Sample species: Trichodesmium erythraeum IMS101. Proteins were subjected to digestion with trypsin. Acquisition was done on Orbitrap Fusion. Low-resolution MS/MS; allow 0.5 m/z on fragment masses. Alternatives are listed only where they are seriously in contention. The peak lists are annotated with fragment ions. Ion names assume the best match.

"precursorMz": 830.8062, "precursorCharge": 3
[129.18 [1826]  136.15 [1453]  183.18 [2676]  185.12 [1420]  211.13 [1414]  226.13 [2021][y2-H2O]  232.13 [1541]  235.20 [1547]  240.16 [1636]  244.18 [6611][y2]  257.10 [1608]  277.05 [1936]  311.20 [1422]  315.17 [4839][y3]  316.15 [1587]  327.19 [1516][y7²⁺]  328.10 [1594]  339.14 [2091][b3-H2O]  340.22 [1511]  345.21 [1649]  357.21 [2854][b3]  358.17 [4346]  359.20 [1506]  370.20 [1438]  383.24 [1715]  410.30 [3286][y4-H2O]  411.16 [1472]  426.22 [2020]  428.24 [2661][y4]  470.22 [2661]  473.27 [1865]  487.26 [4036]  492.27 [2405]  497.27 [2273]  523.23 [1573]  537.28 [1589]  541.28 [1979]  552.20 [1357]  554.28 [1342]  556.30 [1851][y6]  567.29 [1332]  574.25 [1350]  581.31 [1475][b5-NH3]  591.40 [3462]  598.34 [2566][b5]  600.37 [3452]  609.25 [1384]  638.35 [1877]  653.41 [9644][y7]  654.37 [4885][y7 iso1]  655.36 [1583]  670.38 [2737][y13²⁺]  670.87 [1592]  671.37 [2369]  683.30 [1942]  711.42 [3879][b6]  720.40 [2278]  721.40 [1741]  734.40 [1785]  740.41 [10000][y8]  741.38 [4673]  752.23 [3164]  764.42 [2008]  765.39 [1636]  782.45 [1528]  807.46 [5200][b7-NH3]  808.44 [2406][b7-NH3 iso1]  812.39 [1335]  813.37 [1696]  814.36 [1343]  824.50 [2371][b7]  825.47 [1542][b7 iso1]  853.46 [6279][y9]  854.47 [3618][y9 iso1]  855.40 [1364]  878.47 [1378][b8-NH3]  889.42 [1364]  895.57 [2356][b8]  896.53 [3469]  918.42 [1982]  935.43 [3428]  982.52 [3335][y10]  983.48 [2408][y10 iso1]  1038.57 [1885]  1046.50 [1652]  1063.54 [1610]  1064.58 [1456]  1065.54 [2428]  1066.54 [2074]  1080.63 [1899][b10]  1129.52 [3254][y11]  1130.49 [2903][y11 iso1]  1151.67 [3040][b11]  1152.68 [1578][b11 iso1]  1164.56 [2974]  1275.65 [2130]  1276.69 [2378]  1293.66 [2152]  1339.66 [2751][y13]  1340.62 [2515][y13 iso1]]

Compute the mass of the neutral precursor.
Evaluating 3 × (m/z − 1.00728) gives 2489.397 Da.

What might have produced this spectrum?
IKDQLLLANAAPLM(ox)ELSPGAIAPK
Reliability: 99%
Runners-up: nothing close

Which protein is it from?
Proton-translocating NADH-quinone oxidoreductase, chain L (Tery_0660, Q118H5), residues 465 to 488.

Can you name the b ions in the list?
b3, b5, b6, b7, b8, b10 and b11.

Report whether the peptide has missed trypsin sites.
Yes, 1; the enzyme did not cut after K2.

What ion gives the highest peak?
The peak at m/z 740.41 is assigned to y8, which represents the last 8 residues (SPGAIAPK), charge 1+.